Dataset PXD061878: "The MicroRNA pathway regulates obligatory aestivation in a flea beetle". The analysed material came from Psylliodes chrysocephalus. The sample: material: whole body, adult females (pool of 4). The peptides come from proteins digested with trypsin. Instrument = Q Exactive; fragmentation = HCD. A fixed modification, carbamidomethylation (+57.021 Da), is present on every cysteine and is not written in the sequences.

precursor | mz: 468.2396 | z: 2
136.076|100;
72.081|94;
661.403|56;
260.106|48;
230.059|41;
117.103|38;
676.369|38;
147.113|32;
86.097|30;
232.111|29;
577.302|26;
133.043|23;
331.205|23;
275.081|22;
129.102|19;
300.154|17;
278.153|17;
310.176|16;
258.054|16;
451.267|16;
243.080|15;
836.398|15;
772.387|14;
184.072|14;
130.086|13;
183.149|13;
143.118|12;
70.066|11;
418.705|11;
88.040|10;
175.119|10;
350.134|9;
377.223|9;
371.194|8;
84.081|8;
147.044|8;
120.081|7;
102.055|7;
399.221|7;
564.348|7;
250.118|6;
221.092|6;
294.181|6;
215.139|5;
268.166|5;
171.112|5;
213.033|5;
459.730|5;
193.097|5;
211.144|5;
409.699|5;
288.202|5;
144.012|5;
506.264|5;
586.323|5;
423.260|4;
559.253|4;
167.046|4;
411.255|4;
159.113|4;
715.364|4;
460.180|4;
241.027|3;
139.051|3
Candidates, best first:
  VCVAEVMK	0.99
Modifications: only the fixed ones
Theoretical neutral mass: 934.4616 Da
Matched intensity: 42%
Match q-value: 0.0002
Protein match: S-methyl-5'-thioadenosine phosphorylase (PSYICH_LOCUS4001, A0A9P0CIG5)
Position in protein: 226-233
Taxon: Psylliodes chrysocephalus
Residues whose order the peaks leave open: none
Assignments: {"72.081": "imm(V)", "260.106": "b2+", "676.369": "y6+", "147.113": "y1+", "232.111": "a2+", "577.302": "y5+", "133.043": "imm(C(cam))", "129.102": "y1-H2O+", "300.154": "VAE internal", "278.153": "y2+", "836.398": "y7+", "130.086": "y1-NH3+", "418.705": "y7++", "377.223": "y3+", "84.081": "imm(K-NH3)", "102.055": "imm(E)", "399.221": "VAEV internal", "459.730": "p-NH3++", "409.699": "y7-H2O++", "506.264": "y4+", "559.253": "b5+"}
Further peaks fit a co-eluting peptide: YGEYLYK (2+, m/z 468.23): b2+ 221.092, y2+ 310.176, b3+ 350.134, y3+ 423.260, y4+ 586.323, y5+ 715.364, y6+ 772.387